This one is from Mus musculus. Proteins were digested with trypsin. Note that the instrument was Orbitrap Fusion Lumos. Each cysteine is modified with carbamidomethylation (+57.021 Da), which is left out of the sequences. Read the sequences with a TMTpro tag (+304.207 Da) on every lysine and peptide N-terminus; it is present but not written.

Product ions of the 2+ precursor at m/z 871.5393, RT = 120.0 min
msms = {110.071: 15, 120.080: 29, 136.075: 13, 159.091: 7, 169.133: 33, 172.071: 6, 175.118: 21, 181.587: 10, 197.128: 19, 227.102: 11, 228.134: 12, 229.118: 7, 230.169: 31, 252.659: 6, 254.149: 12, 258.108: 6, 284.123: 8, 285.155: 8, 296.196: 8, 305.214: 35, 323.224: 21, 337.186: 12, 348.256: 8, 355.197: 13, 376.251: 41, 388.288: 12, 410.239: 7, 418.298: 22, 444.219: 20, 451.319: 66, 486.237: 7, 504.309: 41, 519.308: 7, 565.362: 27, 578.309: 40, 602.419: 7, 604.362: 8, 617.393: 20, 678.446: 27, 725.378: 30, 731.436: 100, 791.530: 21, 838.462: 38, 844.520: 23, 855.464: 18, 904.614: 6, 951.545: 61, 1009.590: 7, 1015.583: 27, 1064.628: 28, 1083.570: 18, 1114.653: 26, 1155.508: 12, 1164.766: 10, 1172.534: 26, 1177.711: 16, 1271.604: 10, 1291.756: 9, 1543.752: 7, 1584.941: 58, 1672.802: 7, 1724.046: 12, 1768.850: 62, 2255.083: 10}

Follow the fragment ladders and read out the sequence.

Given a precursor m/z of 871.5393 and a charge of 2+, the neutral mass equals 1741.064 Da.

The y series is read from the C-terminus and starts from water plus a proton (19.018):
y1 451.319: +432.301 = K(+304.21)
y2 565.362: +114.043 = N
y3 678.446: +113.084 = L/I
y4 791.530: +113.084 = L/I
y5 904.614: +113.084 = L/I
y7 1164.766: +260.152 = a gap (could be F + L/I, in either order)
Step from the final y ion to the whole peptide (MH+): 577.31 = a gap (could be C(+57.02) + L/I, or S + W, after taking off the terminal +304.21, in either order)

Reading the b ions from the N-terminus, with a proton (1.007) as the start:
b1 376.251: +375.244 = A with the terminal +304.21
b3 578.309: +202.058 = a gap (could be A + M, or D + S, in either order)
b4 725.378: +147.069 = F
b5 838.462: +113.084 = L/I
b6 951.545: +113.083 = L/I
b7 1064.628: +113.083 = L/I
b8 1177.711: +113.083 = L/I
b9 1291.756: +114.045 = N
Going from the last b ion to the whole peptide (MH+ minus water): 432.30 = K(+304.21)

These singly charged ions give only part of the sequence: A[gap 202.058]FLLLLNK. Mass does not tell L from I, so L stands for either.

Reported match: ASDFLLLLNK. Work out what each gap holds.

Gap 202.058 -> SD (202.059)
Whole peptide: calculated 1741.064 Da, measured 1741.064.

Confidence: 0.99
Fragment assignments: [(120.08, "imm F"), (305.21, "whole tag"), (348.26, "a1"), (376.25, "b1"), (451.32, "y1"), (565.36, "y2"), (578.31, "b3"), (678.45, "y3"), (725.38, "b4"), (791.53, "y4"), (838.46, "b5"), (904.61, "y5"), (951.55, "b6"), (1064.63, "b7"), (1164.77, "y7"), (1177.71, "b8"), (1291.76, "b9")]